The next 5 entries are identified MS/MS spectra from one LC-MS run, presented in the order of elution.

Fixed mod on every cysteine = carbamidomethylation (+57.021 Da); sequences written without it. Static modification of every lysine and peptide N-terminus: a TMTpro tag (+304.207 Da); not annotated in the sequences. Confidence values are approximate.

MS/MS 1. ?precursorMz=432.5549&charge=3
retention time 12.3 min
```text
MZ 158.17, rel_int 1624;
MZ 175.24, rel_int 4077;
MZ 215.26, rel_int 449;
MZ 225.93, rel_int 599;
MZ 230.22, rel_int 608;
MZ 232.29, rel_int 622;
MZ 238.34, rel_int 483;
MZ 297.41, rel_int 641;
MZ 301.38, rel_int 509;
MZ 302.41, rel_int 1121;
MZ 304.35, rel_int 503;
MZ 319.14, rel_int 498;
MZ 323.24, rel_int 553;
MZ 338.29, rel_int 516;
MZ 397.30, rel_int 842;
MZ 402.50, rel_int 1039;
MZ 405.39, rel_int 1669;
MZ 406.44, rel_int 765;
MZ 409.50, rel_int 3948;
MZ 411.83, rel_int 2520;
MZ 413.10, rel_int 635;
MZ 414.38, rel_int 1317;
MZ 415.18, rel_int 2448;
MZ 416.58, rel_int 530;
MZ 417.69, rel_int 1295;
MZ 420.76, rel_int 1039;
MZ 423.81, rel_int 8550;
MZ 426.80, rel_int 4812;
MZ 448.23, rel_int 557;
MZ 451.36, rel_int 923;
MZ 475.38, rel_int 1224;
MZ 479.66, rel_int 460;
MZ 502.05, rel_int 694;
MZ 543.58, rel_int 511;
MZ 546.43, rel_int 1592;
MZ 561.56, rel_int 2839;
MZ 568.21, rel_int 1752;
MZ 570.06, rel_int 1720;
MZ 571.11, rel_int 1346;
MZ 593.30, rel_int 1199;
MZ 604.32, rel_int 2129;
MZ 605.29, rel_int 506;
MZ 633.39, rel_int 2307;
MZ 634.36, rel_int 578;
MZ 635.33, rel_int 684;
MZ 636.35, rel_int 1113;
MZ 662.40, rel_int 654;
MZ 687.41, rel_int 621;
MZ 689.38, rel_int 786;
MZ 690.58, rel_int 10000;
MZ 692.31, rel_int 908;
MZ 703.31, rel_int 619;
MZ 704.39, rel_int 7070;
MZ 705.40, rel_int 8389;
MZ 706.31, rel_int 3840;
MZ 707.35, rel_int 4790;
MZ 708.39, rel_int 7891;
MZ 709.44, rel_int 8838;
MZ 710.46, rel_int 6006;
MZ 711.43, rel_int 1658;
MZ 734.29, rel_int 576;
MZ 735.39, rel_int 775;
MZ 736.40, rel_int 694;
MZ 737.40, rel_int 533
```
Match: QCVEHYR - strong, 95%
Cleavages seen: 5 of 6
Assignments: 158.17 -> y(1)-NH3, 175.24 -> y(1), 338.29 -> y(2), 402.50 -> b(4)-H2O++, 405.39 -> a(1), 426.80 -> precursor-H2O+++, 475.38 -> y(3), 561.56 -> b(6)++, 593.30 -> b(2), 604.32 -> y(4), 605.29 -> y(4) isotope, 692.31 -> b(3), 703.31 -> y(5)

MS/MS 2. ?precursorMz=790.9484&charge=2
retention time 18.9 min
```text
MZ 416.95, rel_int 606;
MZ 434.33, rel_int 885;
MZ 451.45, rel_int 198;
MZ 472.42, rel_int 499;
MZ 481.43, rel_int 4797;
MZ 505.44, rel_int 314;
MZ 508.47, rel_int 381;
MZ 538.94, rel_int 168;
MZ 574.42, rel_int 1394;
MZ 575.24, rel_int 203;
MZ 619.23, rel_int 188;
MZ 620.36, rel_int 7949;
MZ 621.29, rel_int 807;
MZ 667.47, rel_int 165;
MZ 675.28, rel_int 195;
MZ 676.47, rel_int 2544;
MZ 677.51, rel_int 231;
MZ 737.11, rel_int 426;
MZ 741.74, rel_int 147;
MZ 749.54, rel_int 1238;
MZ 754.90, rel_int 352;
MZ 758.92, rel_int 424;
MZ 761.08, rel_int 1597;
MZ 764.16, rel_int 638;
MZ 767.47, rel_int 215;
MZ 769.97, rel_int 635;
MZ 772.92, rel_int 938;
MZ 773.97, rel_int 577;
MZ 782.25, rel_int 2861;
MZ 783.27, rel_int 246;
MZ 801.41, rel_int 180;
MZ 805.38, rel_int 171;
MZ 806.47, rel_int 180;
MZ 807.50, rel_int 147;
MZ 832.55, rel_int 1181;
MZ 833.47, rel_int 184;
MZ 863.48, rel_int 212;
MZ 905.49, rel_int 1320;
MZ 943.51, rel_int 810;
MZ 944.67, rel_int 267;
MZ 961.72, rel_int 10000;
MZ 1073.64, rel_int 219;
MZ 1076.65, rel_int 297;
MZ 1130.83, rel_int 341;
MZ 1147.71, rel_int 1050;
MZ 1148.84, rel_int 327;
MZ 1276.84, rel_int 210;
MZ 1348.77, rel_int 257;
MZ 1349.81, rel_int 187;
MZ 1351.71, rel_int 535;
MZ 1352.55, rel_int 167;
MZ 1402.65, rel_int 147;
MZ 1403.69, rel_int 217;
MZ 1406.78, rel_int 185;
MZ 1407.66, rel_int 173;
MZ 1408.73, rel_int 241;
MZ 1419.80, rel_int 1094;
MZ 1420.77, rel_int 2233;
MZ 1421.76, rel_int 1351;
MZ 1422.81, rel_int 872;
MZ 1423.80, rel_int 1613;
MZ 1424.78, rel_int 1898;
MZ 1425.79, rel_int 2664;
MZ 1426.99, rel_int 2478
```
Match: EADERPAGK - very strong, 99%
Cleavages seen: 7 of 8
Assignments: 416.95 -> y(5)++, 434.33 -> b(1), 451.45 -> y(1), 472.42 -> y(6)-H2O++, 481.43 -> y(6)++, 505.44 -> b(2), 508.47 -> y(2), 574.42 -> y(8)++, 620.36 -> b(3), 621.29 -> b(3) isotope, 676.47 -> y(4), 677.51 -> y(4) isotope, 749.54 -> b(4), 782.25 -> precursor-H2O++, 832.55 -> y(5), 833.47 -> y(5) isotope, 905.49 -> b(5), 961.72 -> y(6), 1073.64 -> b(7), 1076.65 -> y(7), 1147.71 -> y(8), 1148.84 -> y(8) isotope

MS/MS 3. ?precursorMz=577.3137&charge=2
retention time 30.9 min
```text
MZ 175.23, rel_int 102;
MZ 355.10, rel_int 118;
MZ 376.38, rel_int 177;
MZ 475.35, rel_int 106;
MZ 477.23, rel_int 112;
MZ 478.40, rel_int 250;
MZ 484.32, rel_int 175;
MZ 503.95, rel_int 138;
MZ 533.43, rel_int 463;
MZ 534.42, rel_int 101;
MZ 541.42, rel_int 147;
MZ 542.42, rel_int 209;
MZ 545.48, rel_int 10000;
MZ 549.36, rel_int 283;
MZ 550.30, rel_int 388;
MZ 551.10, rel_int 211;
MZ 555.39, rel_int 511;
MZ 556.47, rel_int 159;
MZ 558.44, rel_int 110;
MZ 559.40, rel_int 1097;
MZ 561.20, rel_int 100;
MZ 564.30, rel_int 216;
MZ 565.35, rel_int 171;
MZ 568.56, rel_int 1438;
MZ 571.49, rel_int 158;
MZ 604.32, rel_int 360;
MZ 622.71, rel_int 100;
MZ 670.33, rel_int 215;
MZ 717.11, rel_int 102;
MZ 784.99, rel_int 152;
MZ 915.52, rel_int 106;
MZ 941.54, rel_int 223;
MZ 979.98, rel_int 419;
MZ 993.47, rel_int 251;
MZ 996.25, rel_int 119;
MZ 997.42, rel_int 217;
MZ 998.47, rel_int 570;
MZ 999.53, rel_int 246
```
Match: AVELM[Oxidation]DR - strong, 90%
Cleavages seen: 1 of 6
Assignments: 533.43 -> y(4)-NH3, 534.42 -> y(4)-NH3 isotope, 550.30 -> y(4), 568.56 -> precursor-H2O++, 604.32 -> b(3)

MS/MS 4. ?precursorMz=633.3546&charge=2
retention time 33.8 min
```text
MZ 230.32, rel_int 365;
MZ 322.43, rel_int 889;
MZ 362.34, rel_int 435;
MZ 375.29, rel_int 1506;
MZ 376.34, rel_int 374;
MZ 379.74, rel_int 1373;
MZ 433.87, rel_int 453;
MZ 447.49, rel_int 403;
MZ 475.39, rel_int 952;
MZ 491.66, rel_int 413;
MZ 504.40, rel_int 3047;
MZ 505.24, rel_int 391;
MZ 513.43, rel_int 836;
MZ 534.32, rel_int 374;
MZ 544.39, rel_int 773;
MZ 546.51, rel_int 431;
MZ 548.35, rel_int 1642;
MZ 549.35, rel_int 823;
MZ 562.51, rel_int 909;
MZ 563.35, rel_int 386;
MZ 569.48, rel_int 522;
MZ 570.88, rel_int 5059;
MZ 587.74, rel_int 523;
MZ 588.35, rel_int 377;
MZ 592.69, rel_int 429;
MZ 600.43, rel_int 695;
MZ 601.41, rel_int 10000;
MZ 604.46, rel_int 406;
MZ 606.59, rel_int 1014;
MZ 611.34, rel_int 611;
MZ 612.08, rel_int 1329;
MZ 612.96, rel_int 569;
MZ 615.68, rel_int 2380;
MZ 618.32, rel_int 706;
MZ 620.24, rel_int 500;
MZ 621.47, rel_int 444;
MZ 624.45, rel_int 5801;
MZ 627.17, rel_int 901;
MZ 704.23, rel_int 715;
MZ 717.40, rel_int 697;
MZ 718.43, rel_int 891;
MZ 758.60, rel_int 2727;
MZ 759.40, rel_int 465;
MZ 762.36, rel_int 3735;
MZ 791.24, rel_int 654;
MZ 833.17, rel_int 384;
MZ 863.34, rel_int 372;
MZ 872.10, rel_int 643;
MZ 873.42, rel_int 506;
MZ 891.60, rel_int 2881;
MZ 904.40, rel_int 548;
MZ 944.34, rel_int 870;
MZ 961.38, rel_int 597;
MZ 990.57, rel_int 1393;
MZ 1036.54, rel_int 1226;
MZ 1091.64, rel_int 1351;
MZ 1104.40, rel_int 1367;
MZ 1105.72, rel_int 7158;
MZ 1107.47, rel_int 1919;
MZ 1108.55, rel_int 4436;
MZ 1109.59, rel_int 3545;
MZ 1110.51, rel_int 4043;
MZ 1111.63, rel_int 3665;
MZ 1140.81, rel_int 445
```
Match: GLSAEEVTR - very strong, 99%
Cleavages seen: 7 of 8
Assignments: 362.34 -> b(1), 375.29 -> y(3), 376.34 -> y(3) isotope, 447.49 -> a(2), 475.39 -> b(2), 504.40 -> y(4), 505.24 -> y(4) isotope, 534.32 -> a(3), 544.39 -> b(3)-H2O, 562.51 -> b(3), 563.35 -> b(3) isotope, 624.45 -> precursor-H2O++, 762.36 -> b(5), 891.60 -> b(6), 990.57 -> b(7), 1091.64 -> b(8)

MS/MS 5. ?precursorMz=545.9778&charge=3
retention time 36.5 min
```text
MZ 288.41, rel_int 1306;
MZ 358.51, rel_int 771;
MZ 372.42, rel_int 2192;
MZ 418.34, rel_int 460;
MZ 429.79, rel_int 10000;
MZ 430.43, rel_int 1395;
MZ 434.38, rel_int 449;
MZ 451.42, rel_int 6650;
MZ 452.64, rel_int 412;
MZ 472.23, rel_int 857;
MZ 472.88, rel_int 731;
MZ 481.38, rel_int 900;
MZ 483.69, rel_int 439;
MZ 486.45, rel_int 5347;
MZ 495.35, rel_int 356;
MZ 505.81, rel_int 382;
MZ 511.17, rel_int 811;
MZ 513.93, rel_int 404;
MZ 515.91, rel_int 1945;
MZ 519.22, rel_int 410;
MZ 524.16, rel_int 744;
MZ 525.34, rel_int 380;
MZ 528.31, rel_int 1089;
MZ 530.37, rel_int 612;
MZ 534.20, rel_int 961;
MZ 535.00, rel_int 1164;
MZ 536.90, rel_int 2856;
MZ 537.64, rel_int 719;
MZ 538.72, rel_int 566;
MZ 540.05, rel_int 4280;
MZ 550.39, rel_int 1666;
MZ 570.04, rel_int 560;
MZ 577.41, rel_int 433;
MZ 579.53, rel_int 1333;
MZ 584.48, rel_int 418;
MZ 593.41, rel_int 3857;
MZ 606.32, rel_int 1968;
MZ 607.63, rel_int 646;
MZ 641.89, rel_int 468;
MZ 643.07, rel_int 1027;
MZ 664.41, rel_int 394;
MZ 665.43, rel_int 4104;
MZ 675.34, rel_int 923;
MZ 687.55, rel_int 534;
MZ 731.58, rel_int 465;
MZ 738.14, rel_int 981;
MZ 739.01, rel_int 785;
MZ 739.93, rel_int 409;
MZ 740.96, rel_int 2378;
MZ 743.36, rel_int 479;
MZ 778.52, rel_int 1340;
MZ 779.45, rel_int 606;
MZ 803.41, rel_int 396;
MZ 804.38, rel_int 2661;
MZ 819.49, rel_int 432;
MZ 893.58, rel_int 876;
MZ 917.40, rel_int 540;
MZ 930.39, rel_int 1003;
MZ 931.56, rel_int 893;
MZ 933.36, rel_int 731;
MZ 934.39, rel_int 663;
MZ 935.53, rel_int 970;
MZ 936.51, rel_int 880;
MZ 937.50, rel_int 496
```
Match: ETAHDLDVK - very strong, 99%
Cleavages seen: 6 of 8
Assignments: 372.42 -> b(4)++, 429.79 -> b(5)++, 451.42 -> y(1), 486.45 -> b(6)++, 515.91 -> y(6)++, 535.00 -> b(7)-H2O++, 540.05 -> precursor-H2O+++, 550.39 -> y(2), 593.41 -> b(8)++, 606.32 -> b(3), 665.43 -> y(3), 743.36 -> b(4), 778.52 -> y(4), 779.45 -> y(4) isotope, 893.58 -> y(5)

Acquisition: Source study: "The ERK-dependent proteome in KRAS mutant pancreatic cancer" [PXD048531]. The analysed material came from Homo sapiens. The protease here was trypsin. Instrument used: Orbitrap Fusion Lumos. Fragmentation used: CID. Fragments were measured at unit resolution, so match them within 0.5 m/z.